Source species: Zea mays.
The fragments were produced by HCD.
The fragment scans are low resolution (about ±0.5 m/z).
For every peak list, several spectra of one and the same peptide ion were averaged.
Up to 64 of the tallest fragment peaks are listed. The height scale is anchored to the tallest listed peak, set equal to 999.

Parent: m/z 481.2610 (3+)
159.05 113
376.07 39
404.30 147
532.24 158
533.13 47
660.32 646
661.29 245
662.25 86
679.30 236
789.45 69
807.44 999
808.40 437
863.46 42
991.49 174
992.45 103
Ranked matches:
1. YLSSALFDELRK (probable)
Modified residues: none
Share of listed intensity explained: 80%
Backbone bonds with an ion: 3 of 11
Explained peaks: 404.30 (y6^2), 660.32 (y5), 661.29 (y5 M+1), 789.45 (y6-H2O), 807.44 (y6), 808.40 (y6 M+1), 991.49 (y8), 992.45 (y8 M+1)